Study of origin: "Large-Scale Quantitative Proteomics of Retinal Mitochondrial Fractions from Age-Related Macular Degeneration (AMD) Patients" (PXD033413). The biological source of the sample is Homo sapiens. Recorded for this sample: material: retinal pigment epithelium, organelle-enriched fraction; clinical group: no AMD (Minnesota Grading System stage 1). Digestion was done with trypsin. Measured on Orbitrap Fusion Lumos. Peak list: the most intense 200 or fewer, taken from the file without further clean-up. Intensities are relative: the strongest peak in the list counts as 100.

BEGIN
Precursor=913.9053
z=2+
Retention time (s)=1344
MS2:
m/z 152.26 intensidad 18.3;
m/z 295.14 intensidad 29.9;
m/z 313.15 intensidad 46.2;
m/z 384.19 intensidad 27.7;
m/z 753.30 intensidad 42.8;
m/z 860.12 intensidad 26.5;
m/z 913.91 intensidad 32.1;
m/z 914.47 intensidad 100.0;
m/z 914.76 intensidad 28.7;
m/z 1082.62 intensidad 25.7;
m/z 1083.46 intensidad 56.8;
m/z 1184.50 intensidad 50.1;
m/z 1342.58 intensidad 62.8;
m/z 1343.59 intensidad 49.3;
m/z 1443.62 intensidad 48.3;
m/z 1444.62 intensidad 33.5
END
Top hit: PSQATGTTGSSVSC[Carbamidomethyl]TEEK - 0.90
Modified residues: carbamidomethylation on C14; Formula: C71H119N21O33S; Calculated monoisotopic mass: 1825.8000 Da; Intensity explained: 71%; Bond coverage: 6 of 17; Stretches of unproven order: P1-Q3, G6-T7, G9-V12, S13-K18
Assignments: 295.14: b3-H2O, 313.15: b3, 384.19: b4, 753.30: y6, 913.91: parent++, 1083.46: y10, 1184.50: y11, 1342.58: y13, 1343.59: y13 13C, 1443.62: y14, 1444.62: y14 13C